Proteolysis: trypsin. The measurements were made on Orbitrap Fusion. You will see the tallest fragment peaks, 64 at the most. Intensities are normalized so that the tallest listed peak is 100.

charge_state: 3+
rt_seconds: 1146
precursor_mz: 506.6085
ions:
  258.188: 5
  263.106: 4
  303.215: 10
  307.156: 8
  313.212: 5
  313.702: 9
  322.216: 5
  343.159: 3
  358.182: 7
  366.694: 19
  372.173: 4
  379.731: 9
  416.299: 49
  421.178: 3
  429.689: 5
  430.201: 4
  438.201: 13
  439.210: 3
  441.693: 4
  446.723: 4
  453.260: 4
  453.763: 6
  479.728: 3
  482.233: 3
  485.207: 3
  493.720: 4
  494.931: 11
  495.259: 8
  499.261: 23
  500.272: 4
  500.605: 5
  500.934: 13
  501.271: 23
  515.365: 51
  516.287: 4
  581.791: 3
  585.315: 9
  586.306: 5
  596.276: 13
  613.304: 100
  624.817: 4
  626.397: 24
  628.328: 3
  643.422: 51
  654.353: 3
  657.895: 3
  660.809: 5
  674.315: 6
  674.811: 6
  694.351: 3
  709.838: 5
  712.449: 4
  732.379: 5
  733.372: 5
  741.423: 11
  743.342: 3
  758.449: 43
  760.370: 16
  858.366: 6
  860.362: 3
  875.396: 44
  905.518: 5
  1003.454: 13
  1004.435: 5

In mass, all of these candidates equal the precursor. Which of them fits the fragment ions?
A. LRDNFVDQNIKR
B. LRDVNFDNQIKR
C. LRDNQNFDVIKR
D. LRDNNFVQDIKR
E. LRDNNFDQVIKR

LRDNNFDQVIKR, listed as E.

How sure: near certain, 99%
Assignments:
m/z 258.188: y4 2+
m/z 303.215: y2
m/z 307.156: b5 2+
m/z 313.702: y5-NH3 2+
m/z 322.216: y5 2+
m/z 343.159: internal-DQV
m/z 372.173: b6-NH3 2+
m/z 379.731: y6 2+
m/z 416.299: y3
m/z 429.689: b7-NH3 2+
m/z 438.201: b7 2+
m/z 453.260: y7 2+
m/z 482.233: b4-NH3
m/z 493.720: b8-NH3 2+
m/z 499.261: b4
m/z 500.605: p-H2O 3+
m/z 500.934: p-NH3 3+
m/z 501.271: y8-H2O 2+
m/z 515.365: y4
m/z 596.276: b5-NH3
m/z 613.304: b5
m/z 624.817: y10 2+
m/z 626.397: y5-NH3
m/z 643.422: y5
m/z 694.351: y11-NH3 2+
m/z 732.379: a6
m/z 741.423: y6-NH3
m/z 743.342: b6-NH3
m/z 758.449: y6
m/z 760.370: b6
m/z 858.366: b7-NH3
m/z 875.396: b7
m/z 905.518: y7
m/z 1003.454: b8